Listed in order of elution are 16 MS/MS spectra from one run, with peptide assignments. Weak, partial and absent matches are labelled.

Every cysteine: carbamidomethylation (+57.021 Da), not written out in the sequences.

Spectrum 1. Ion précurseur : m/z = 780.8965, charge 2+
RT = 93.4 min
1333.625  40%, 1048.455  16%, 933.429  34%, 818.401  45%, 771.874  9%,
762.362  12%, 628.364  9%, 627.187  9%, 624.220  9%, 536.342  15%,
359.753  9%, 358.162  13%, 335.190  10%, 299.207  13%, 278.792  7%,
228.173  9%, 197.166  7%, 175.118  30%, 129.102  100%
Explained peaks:
| m/z | ion |
|---|---|
| 175.118 | y1 |
| 818.401 | y7 |
| 933.429 | y8 |
| 1048.455 | y9 |
| 1333.625 | y12 |
| 228.173 | b2 |
| 299.207 | b3 |
| 628.364 | b6 |
Rank 1: KVATLDN[Deamidated]GLNTEER - 85%
Formula: C64H109N19O26; Calculated monoisotopic mass: 1559.7791 Da; Share of listed intensity explained: 49%

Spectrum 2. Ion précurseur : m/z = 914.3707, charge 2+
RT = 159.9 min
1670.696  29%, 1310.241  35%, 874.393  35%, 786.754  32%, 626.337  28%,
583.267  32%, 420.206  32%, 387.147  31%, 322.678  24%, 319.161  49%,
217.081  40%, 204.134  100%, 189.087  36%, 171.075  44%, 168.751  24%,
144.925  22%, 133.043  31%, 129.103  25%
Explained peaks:
| m/z | ion |
|---|---|
| 204.134 | y2 |
| 319.161 | y3 |
| 420.206 | y4 |
| 583.267 | y5 |
| 874.393 | y7 |
| 217.081 | b2 |
| 129.103 | y1-H2O |
| 189.087 | a2 |
| 133.043 | imm. C(cam) |
Rank 1: SECTFEEAYQYTN[Deamidated]GK - 90%
Formula: C78H110N18O31S; Calculated monoisotopic mass: 1826.7305 Da; Share of listed intensity explained: 58%

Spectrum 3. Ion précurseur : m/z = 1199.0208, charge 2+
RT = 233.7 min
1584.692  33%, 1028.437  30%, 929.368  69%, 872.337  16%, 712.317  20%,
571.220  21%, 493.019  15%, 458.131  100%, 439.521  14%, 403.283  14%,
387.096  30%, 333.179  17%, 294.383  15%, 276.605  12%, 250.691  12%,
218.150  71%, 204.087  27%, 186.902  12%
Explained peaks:
| m/z | ion |
|---|---|
| 218.150 | y2 |
| 333.179 | y3 |
| 712.317 | y6 |
| 872.337 | y7 |
| 929.368 | y8 |
| 1028.437 | y9 |
| 1584.692 | y15 |
| 387.096 | b3 |
| 458.131 | b4 |
| 571.220 | b5 |
Rank 1: CN[Ammonia-loss]EAINKGDVDAVVGCYTDDAK - 40%

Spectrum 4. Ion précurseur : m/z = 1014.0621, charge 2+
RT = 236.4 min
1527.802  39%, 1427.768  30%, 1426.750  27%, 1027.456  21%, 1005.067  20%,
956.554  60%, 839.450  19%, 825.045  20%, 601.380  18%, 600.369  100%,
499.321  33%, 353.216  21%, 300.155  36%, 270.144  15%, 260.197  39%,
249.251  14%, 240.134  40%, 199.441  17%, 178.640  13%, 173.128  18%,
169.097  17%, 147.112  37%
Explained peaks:
| m/z | ion |
|---|---|
| 147.112 | y1 |
| 260.197 | y2 |
| 499.321 | y5 |
| 600.369 | y6 |
| 300.155 | b3 |
| 1426.750 | b14 |
| 1527.802 | b15 |
| 839.450 | b17-H2O++ |
| 169.097 | int. PA |
| 240.134 | int. PAA |
| 270.144 | int. TPA |
| 353.216 | int. PAAI |
Rank 1: DALISSRPISALSDTPAAIK isolated at M+1 - 90%
Formula: C88H152N24O30; Calculated monoisotopic mass: 2025.1106 Da; Share of listed intensity explained: 65%

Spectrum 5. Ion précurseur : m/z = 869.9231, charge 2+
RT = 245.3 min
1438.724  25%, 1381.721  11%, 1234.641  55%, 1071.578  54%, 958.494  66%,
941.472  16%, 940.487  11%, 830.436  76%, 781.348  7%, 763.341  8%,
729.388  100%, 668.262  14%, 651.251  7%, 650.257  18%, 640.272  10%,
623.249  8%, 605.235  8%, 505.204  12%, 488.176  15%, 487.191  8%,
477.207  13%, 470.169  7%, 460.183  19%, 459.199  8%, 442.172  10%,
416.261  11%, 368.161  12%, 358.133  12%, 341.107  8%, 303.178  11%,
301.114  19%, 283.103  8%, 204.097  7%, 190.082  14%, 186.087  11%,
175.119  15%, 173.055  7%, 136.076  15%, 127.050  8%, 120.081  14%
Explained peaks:
| m/z | ion |
|---|---|
| 175.119 | y1 |
| 303.178 | y2 |
| 416.261 | y3 |
| 729.388 | y6 |
| 830.436 | y7 |
| 958.494 | y8 |
| 1071.578 | y9 |
| 1234.641 | y10 |
| 1381.721 | y11 |
| 1438.724 | y12 |
| 173.055 | b2 |
| 301.114 | b3 |
| 358.133 | b4 |
| 505.204 | b5 |
| 668.262 | b6 |
| 781.348 | b7 |
| 940.487 | y8-H2O |
| 941.472 | y8-NH3 |
| 283.103 | b3-H2O |
| 341.107 | b4-NH3 |
| 487.191 | b5-H2O |
| 488.176 | b5-NH3 |
| 650.257 | b6-H2O |
| 763.341 | b7-H2O |
| 477.207 | a5 |
| 640.272 | a6 |
| 186.087 | int. GQ |
| 368.161 | int. GFY |
| 120.081 | imm. F |
| 136.076 | imm. Y |
Rank 1: N[Deamidated]GQGFYLQTPSELQR - 95%
Formula: C76H115N21O26; Calculated monoisotopic mass: 1737.8322 Da; Share of listed intensity explained: 87%

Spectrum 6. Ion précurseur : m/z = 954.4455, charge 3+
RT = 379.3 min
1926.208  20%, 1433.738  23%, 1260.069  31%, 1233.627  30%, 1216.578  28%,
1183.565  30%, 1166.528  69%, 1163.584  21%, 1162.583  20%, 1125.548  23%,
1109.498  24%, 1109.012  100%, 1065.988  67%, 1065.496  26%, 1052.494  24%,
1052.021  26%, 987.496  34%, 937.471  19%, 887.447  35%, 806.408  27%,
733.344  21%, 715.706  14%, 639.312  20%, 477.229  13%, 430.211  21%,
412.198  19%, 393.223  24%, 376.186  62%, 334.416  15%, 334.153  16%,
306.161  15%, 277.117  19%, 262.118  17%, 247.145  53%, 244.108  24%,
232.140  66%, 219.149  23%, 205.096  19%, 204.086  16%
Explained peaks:
| m/z | ion |
|---|---|
| 639.312 | y7 |
| 1065.496 | y19++ |
| 1109.012 | y20++ |
| 1166.528 | y21++ |
| 430.211 | b4 |
| 412.198 | b4-H2O |
| 262.118 | int. GFG |
Rank 1: VGWSVDSPYFQLGEDKYSYGFGSSGK isolated at M+1 - 60%

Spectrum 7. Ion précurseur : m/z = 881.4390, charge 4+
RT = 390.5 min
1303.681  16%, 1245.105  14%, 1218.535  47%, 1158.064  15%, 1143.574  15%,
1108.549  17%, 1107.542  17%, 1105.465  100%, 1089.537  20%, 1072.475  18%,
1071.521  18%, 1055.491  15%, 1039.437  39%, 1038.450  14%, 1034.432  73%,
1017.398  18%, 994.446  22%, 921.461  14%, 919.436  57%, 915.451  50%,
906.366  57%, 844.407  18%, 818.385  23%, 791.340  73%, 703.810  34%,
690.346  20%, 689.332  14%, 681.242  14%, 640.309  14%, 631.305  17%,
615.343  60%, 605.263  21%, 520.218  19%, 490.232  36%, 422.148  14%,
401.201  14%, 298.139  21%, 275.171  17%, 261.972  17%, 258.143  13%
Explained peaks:
| m/z | ion |
|---|---|
| 275.171 | y2 |
| 818.385 | y7 |
| 919.436 | y8 |
| 1089.537 | y10 |
| 1071.521 | y20++ |
| 258.143 | b5++ |
| 994.446 | b9 |
| 1107.542 | b10 |
| 640.309 | b12++ |
| 631.305 | b12-H2O++ |
| 1158.064 | b22-NH3++ |
| 401.201 | int. GLTE |
| 1108.549 | b10 iso1 |
Rank 1: ADSKLDYSNIATVVFSHPPMGTVGLTEDEAVQK isolated at M+3 - 90%
Formula: C154H243N39O53S; Calculated monoisotopic mass: 3518.7239 Da; Share of listed intensity explained: 24%

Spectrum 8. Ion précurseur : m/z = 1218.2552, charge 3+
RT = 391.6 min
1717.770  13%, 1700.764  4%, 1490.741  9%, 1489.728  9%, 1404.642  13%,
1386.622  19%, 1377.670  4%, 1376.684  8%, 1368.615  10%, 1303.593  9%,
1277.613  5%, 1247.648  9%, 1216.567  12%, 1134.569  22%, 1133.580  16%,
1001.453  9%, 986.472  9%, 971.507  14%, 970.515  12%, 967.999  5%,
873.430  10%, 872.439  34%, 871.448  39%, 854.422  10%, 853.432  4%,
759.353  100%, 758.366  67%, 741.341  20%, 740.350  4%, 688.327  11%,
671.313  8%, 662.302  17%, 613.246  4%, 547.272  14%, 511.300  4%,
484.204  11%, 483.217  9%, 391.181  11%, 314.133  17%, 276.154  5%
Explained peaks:
| m/z | ion |
|---|---|
| 276.154 | y2 |
| 391.181 | y3 |
| 547.272 | y5 |
| 662.302 | y6 |
| 759.353 | y7 |
| 872.439 | y8 |
| 971.507 | y9 |
| 1134.569 | y10 |
| 1247.648 | y11 |
| 1376.684 | y12 |
| 1490.741 | y13 |
| 967.999 | y17++ |
| 511.300 | b4 |
| 758.366 | b6 |
| 871.448 | b7 |
| 986.472 | b8 |
| 1216.567 | b10 |
| 1303.593 | b11 |
| 1404.642 | b12 |
| 1717.770 | b15 |
| 741.341 | y7-H2O |
| 854.422 | y8-H2O |
| 740.350 | b6-H2O |
| 853.432 | b7-H2O |
| 1386.622 | b12-H2O |
| 314.133 | int. TPD |
| 484.204 | int. PN[Deamidated]GVD |
| 613.246 | int. PN[Deamidated]GVDE |
| 688.327 | int. PFSLNE |
Rank 1: IFIHCSIDTESTPDTPFSLNEIYVLPN[Deamidated]GVDEK isolated at M+1 - 90%
Formula: C163H247N37O56S; Calculated monoisotopic mass: 3650.7338 Da; Share of listed intensity explained: 84%

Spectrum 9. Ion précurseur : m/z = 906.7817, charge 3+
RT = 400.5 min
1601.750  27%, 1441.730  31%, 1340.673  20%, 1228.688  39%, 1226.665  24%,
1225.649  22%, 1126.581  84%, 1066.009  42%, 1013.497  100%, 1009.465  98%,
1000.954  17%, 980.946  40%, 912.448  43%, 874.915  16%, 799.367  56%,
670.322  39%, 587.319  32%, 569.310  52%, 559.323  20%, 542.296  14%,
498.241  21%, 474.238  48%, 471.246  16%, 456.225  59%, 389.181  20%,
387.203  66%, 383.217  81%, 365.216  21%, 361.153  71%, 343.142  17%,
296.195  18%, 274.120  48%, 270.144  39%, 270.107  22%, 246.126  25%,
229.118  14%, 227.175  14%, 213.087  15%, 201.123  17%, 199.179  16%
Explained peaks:
| m/z | ion |
|---|---|
| 383.217 | y3 |
| 498.241 | y4 |
| 670.322 | y6 |
| 799.367 | y7 |
| 912.448 | y8 |
| 1013.497 | y9 |
| 1126.581 | y10 |
| 1225.649 | y11 |
| 1340.673 | y12 |
| 1441.730 | y13 |
| 1601.750 | y14 |
| 874.915 | y15++ |
| 980.946 | y17++ |
| 1009.465 | y18++ |
| 1066.009 | y19++ |
| 201.123 | b2 |
| 361.153 | b3 |
| 474.238 | b4 |
| 587.319 | b5 |
| 1000.954 | y18-NH3++ |
| 343.142 | b3-H2O |
| 456.225 | b4-H2O |
| 569.310 | b5-H2O |
| 559.323 | a5 |
| 199.179 | int. LL-CO |
| 213.087 | int. PD |
| 227.175 | int. LL |
| 246.126 | int. LC-CO |
| 270.107 | int. GPD |
| 274.120 | int. LC |
| 387.203 | int. LCL |
Rank 1: SLCLLLGPDFCTDVLTIETADHAR isolated at M+1 - 99%
Formula: C117H189N31O39S2; Calculated monoisotopic mass: 2716.3200 Da; Share of listed intensity explained: 86%

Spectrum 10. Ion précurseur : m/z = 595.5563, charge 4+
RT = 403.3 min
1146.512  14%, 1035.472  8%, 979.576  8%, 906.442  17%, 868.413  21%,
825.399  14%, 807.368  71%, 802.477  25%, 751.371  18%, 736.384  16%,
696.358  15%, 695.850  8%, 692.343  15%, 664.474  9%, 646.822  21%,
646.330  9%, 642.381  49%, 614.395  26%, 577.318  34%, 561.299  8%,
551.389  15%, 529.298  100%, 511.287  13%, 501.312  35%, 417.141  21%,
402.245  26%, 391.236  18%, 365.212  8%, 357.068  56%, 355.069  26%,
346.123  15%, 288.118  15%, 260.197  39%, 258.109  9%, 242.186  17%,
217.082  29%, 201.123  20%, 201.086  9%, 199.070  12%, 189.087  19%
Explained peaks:
| m/z | ion |
|---|---|
| 260.197 | y2 |
| 391.236 | y3 |
| 577.318 | y4 |
| 692.343 | y5 |
| 807.368 | y6 |
| 906.442 | y7 |
| 1035.472 | y8 |
| 695.850 | y11++ |
| 868.413 | y14++ |
| 242.186 | b2 |
| 529.298 | b5 |
| 642.381 | b6 |
| 365.212 | b7++ |
| 736.384 | b13++ |
| 1146.512 | y9-NH3 |
| 751.371 | y12-H2O++ |
| 511.287 | b5-H2O |
| 189.087 | int. SE-CO |
| 199.070 | int. SE-H2O |
| 201.086 | int. AE |
| 201.123 | int. LS |
| 217.082 | int. SE |
| 258.109 | int. QE |
| 288.118 | int. SAE |
| 346.123 | int. SEE |
| 417.141 | int. DDW |
| 696.358 | y11++ iso1 |
Rank 1: KLSAEISEEVKQEVDDWMLK isolated at M+2 - 99%
Formula: C104H169N25O36S; Calculated monoisotopic mass: 2376.1883 Da; Share of listed intensity explained: 70%

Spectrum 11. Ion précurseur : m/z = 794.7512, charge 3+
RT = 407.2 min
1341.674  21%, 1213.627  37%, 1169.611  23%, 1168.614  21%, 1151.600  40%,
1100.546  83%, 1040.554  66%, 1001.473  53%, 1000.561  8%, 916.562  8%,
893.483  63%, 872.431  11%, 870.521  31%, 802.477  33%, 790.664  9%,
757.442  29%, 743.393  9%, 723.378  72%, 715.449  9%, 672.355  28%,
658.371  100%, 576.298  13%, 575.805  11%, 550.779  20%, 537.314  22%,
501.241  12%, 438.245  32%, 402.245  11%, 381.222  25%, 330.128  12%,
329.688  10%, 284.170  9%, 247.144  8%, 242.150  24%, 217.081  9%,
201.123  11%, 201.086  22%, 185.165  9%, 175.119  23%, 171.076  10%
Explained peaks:
| m/z | ion |
|---|---|
| 284.170 | y2 |
| 381.222 | y3 |
| 438.245 | y4 |
| 537.314 | y5 |
| 723.378 | y7 |
| 893.483 | y9 |
| 1040.554 | y10 |
| 1168.614 | y11 |
| 672.355 | b6 |
| 743.393 | b7 |
| 872.431 | b8 |
| 1001.473 | b9 |
| 501.241 | b9++ |
| 1100.546 | b10 |
| 550.779 | b10++ |
| 1213.627 | b11 |
| 1341.674 | b12 |
| 575.805 | y11-H2O++ |
| 576.298 | y11-NH3++ |
| 201.086 | int. AE |
| 242.150 | int. IQ |
| 247.144 | int. FV |
| 330.128 | int. AEE |
| 1169.611 | y11 iso1 |
Rank 1: KSDDLIAEEVIQFVAGEVGPHK isolated at M+1 - 99%
Formula: C106H169N27O35; Calculated monoisotopic mass: 2380.2274 Da; Share of listed intensity explained: 66%

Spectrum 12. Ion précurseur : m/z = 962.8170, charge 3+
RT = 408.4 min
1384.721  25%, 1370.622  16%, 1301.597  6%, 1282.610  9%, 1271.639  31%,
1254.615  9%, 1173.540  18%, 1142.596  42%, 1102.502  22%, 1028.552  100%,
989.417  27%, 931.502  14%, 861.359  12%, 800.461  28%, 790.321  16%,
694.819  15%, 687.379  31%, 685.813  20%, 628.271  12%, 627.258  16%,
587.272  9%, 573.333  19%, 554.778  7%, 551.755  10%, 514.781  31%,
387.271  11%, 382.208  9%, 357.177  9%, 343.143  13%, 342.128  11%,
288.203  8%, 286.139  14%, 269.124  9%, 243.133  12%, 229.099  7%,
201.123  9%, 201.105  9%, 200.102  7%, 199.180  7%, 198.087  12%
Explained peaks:
| m/z | ion |
|---|---|
| 288.203 | y2 |
| 387.271 | y3 |
| 573.333 | y5 |
| 687.379 | y6 |
| 800.461 | y7 |
| 931.502 | y8 |
| 1028.552 | y9 |
| 514.781 | y9++ |
| 1142.596 | y10 |
| 1271.639 | y11 |
| 1384.721 | y12 |
| 286.139 | b3 |
| 627.258 | b6 |
| 790.321 | b7 |
| 861.359 | b8 |
| 989.417 | b9 |
| 1102.502 | b10 |
| 1173.540 | b11 |
| 1301.597 | b12 |
| 1254.615 | y11-NH3 |
| 1370.622 | b13-H2O |
| 200.102 | int. AQ |
| 201.105 | int. PM-CO |
| 201.123 | int. SI |
| 229.099 | int. PM |
| 243.133 | int. IE |
| 342.128 | int. PDE |
| 343.143 | int. NPM |
| 357.177 | int. IEN |
Rank 1: LGDPDEYAQLAQSIIENPMLNGEVIR isolated at M+1 - 99%
Formula: C125H201N33O43S; Calculated monoisotopic mass: 2884.4277 Da; Share of listed intensity explained: 83%

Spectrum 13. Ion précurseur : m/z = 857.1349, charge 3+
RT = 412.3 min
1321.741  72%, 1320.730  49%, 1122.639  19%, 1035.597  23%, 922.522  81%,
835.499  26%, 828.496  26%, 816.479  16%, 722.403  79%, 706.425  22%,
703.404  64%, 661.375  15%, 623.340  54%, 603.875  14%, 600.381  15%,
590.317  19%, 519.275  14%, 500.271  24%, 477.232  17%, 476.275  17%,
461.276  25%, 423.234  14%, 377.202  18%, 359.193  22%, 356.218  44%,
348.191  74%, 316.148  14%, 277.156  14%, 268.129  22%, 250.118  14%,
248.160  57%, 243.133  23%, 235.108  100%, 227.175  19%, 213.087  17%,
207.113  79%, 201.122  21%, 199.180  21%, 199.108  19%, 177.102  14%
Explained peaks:
| m/z | ion |
|---|---|
| 248.160 | y2 |
| 377.202 | y3 |
| 476.275 | y4 |
| 623.340 | y5 |
| 722.403 | y6 |
| 835.499 | y7 |
| 922.522 | y8 |
| 1035.597 | y9 |
| 1122.639 | y10 |
| 1320.730 | y12 |
| 235.108 | b2 |
| 348.191 | b3 |
| 461.276 | b4 |
| 590.317 | b5 |
| 703.404 | b6 |
| 816.479 | b7 |
| 359.193 | y3-H2O |
| 207.113 | a2 |
| 199.108 | int. PT |
| 199.180 | int. LL-CO |
| 201.122 | int. SL |
| 227.175 | int. LL |
| 243.133 | int. LE |
| 277.156 | int. YL |
| 356.218 | int. LLE |
| 477.232 | int. FVET |
| 1321.741 | y12 iso1 |
Rank 1: AYLLELLNSTEPTSLSLVFVETK isolated at M+2 - 98%
Formula: C118H191N25O38; Calculated monoisotopic mass: 2566.3782 Da; Share of listed intensity explained: 83%

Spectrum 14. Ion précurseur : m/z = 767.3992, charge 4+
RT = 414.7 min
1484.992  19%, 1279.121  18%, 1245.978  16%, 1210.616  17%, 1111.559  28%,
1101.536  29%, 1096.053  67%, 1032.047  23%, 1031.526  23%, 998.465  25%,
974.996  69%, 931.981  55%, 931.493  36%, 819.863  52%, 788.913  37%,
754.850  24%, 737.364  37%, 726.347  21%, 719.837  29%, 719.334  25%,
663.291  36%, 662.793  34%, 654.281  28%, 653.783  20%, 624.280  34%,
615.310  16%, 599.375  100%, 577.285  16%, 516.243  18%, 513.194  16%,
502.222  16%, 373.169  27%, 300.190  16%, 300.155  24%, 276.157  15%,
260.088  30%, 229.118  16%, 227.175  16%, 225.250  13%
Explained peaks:
| m/z | ion |
|---|---|
| 276.157 | y2 |
| 599.375 | y5 |
| 300.190 | y5++ |
| 1101.536 | y10 |
| 788.913 | y14++ |
| 931.493 | y17++ |
| 974.996 | y18++ |
| 1031.526 | y19++ |
| 1096.053 | y20++ |
| 300.155 | b3 |
| 502.222 | b5 |
| 260.088 | int. SGD |
| 373.169 | int. ISGD |
Rank 1: GELDSFLIEISGDILAYKDSDGQPLLEK isolated at M+1 - 90%
Formula: C137H217N31O48; Calculated monoisotopic mass: 3064.5492 Da; Share of listed intensity explained: 43%

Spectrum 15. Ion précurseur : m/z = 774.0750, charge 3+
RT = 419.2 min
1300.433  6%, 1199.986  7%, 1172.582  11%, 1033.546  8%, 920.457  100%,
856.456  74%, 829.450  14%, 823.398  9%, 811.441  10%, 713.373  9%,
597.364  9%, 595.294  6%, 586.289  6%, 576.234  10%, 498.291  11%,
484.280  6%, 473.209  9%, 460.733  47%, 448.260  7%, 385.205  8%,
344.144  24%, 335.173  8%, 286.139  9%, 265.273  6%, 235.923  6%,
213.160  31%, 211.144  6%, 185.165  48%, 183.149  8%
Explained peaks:
| m/z | ion |
|---|---|
| 335.173 | y3 |
| 448.260 | y4 |
| 595.294 | y5 |
| 823.398 | y7 |
| 920.457 | y8 |
| 460.733 | y8++ |
| 1033.546 | y9 |
| 213.160 | b2 |
| 498.291 | b5 |
| 597.364 | b6 |
| 829.450 | b8 |
| 1172.582 | b11 |
| 856.456 | y8-CH4SO |
| 811.441 | b8-H2O |
| 185.165 | a2 |
| 183.149 | int. LP-CO |
| 211.144 | int. LP |
| 286.139 | int. VDA |
| 344.144 | int. LDD |
| 385.205 | int. VVDA |
| 473.209 | int. PLDM[Oxidation] |
| 586.289 | int. PLDM[Oxidation]I |
Rank 1: IVVDAVTMLDDLLPLDM[Oxidation]IGMK isolated at M+2 - 98%
Formula: C102H176N22O32S3; Calculated monoisotopic mass: 2317.1983 Da; Share of listed intensity explained: 90%

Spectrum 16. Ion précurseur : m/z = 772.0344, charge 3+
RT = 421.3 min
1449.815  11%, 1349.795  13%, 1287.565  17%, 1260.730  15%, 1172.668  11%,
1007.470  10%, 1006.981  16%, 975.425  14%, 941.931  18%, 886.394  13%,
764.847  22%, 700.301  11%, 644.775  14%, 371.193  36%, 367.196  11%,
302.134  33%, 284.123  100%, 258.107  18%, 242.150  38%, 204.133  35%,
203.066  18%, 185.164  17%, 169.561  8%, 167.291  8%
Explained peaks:
| m/z | ion |
|---|---|
| 204.133 | y2 |
| 367.196 | y3 |
| 1287.565 | y10 |
| 764.847 | y12++ |
| 203.066 | b2 |
| 302.134 | b3 |
| 284.123 | b3-H2O |
| 242.150 | int. LQ |
| 258.107 | int. QE |
| 371.193 | int. LQE |
Rank 1: DSVLQEIIQFFEHCEAYGK isolated at M+1 - 90%
Formula: C104H153N25O33S; Calculated monoisotopic mass: 2312.0783 Da; Share of listed intensity explained: 65%

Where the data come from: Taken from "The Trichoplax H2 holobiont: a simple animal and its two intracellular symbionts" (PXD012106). Taxonomy: Trichoplax sp. H2. The sample: material: whole animals. Digestion: trypsin. Data were collected with HCD fragmentation on Q Exactive.